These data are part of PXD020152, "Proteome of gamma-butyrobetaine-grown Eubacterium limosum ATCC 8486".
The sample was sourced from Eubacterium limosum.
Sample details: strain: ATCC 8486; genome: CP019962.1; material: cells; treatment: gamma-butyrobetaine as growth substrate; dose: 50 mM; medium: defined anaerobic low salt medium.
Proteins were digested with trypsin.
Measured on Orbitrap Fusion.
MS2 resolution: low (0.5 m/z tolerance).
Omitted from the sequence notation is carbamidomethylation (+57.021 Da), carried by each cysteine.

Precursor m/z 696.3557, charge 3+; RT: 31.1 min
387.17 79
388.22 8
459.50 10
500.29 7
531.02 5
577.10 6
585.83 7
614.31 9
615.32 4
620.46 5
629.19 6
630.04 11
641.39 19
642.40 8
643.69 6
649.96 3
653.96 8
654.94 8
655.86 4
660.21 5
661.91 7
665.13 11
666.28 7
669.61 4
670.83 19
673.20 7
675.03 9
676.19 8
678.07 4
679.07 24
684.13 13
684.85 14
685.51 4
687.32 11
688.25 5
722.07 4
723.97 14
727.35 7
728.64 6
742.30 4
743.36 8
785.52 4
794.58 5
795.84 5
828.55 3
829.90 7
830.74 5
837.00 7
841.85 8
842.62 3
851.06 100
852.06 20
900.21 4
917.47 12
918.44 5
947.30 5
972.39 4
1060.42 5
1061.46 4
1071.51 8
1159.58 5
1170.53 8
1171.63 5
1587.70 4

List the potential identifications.
VETVLVTDDVVSSENIPDR (very strong)

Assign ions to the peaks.
y3 at 387.17, y3 isotope at 388.22, y8(2+) at 459.50, y4 at 500.29, b11(2+) at 585.83, y5 at 614.31, y5 isotope at 615.32, b12-18(2+) at 620.46, b6 at 641.39, b6 isotope at 642.40, y13(2+) at 723.97, b7 at 742.30, y6 at 743.36, b15-18(2+) at 785.52, b15(2+) at 794.58, y15(2+) at 829.90, b16(2+) at 851.06, y8 at 917.47, y8 isotope at 918.44, b9 at 972.39, b10 at 1071.51, b11 at 1170.53, b11 isotope at 1171.63, b15 at 1587.70

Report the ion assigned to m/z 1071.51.
For m/z 1071.51, the assignment is b10: the first 10 residues (VETVLVTDDV), charge 1+.